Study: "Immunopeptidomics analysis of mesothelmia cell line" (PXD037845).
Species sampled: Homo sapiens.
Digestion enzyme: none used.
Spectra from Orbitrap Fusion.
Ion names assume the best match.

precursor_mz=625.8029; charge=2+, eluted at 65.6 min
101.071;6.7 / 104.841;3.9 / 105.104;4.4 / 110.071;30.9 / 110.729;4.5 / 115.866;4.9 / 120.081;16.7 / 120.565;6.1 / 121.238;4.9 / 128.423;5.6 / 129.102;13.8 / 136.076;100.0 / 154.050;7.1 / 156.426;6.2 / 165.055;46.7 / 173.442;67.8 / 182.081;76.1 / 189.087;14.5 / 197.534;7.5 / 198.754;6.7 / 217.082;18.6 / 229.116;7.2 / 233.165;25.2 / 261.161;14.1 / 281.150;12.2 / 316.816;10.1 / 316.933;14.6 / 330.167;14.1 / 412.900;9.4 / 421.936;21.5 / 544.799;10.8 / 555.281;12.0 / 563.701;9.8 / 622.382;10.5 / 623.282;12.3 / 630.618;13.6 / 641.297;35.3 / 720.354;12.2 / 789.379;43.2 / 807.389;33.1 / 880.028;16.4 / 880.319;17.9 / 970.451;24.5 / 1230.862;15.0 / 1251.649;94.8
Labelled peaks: imm F 120.081 | imm Y 136.076 | y1 182.081 | a2 189.087 | b2 217.082 | y2 281.150 | b3 330.167 | b5-H2O 555.281 | b6 720.354 | b7-H2O 789.379 | b7 807.389 | b8 970.451
Best candidate: SEIKDFSYVY, 0.99
PTMs: none | Formula: C59H83N11O19 | Precursor error: +3.7 ppm | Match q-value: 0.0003 | Protein: Mediator of RNA polymerase II transcription subunit 13 (MED13, Q9UHV7) | Location: 894-903 | Taxon: Homo sapiens | Observed mass: 1249.591 Da | Order taken from the database: S1-E2, K4-F6